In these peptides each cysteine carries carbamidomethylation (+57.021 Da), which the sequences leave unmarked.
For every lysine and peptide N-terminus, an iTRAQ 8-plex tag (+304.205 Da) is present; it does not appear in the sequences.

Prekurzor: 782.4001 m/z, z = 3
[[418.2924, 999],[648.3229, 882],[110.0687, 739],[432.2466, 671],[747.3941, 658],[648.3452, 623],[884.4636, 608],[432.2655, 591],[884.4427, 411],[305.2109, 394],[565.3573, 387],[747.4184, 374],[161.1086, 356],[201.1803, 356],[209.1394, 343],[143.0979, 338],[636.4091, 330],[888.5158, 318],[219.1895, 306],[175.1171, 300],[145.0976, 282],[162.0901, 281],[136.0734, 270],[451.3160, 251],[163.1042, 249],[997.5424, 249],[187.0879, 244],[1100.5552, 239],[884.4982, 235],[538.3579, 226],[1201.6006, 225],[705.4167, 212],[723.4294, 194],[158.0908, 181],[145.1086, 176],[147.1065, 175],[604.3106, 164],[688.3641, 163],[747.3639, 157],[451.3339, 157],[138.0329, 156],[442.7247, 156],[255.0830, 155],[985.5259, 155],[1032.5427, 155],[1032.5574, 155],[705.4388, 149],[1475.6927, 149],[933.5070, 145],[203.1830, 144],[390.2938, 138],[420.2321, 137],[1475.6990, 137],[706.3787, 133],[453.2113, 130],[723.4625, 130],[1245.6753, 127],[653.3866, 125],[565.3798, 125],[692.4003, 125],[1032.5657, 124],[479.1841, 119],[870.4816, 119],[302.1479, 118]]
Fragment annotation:
imm(H) 110.0687
y1-NH3 158.0908
y1 175.1171
y3-NH3 302.1479
cleaved tag 305.2109
a1 390.2938
b1 418.2924
y4 432.2466
y8 2+ 442.7247
int(FASF) 453.2113
b2 565.3573
b3 636.4091
y6 648.3229
b4-H2O 705.4167
b4 723.4294
y7 747.3941
b5 870.4816
y8 884.4636
b6 985.5259
y9 997.5424
b7 1100.5552
b8 1201.6006
y11 1245.6753
y13 1475.6990
Peptide candidates:
  IFASFN[Deamidated]DTFIHVTDLSGR (0.99)
Mods: deamidation on N6
Elemental formula: C100[13C]7H161N26[15N]O32
Error: -9.4 ppm
Intensity explained: 47%
Neutral mass: 2344.178 Da
Order taken from the database: T13-D14, L15-G17

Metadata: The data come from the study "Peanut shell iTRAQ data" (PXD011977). Sample organism: Arachis hypogaea. Sample conditions: run type: fraction series; material: shell; extract: high-pH reversed-phase peptide fraction; itraq channels: mixed treatment conditions. Protease used: trypsin. Instrument of acquisition: TripleTOF 5600.